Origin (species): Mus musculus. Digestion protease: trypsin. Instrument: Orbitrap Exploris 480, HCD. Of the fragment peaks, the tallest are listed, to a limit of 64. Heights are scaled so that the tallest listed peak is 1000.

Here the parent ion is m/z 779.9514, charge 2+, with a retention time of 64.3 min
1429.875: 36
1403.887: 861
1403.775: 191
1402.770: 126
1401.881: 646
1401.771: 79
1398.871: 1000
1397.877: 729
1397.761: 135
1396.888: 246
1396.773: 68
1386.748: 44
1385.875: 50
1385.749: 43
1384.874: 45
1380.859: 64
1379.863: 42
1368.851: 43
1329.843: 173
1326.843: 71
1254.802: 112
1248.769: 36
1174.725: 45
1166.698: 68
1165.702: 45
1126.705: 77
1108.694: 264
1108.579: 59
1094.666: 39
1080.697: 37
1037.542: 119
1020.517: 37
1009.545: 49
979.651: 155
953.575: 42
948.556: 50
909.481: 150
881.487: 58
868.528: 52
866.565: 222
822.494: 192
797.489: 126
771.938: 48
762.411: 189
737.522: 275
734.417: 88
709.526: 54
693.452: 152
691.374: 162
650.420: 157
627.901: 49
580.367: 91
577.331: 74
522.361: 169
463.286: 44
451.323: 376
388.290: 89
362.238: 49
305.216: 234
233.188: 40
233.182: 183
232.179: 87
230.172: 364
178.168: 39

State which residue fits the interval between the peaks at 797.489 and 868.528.
Observed 71.039, residue mass 71.037, matched to alanine (A).

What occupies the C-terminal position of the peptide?
K = lysine.

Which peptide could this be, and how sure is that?
(+304.21)-GTNNAFQAK(+304.21)
Estimated probability: 99%

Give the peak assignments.
y1	451.323
cleaved tag	305.216
b5	762.411
y2	522.361
b4	691.374
y3	650.420
b6	909.481
y4	797.489
b7	1037.542
a5	734.417
b3	577.331
b8	1108.579
a6	881.487
y5	868.528
b1	362.238
a7	1009.545
b2	463.286
b7-NH3	1020.517

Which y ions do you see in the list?
y1, y2, y3, y4 and y5.

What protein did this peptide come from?
Dual 3',5'-cyclic-AMP and -GMP phosphodiesterase 11A (Pde11a, P0C1Q2), residues 710 to 718.

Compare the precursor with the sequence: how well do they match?
From the calculated m/z, 779.9453, an error of +7.8 ppm follows.

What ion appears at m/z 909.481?
m/z 909.481 is labelled b6, which refers to the first 6 residues (GTNNAF), charge 1+.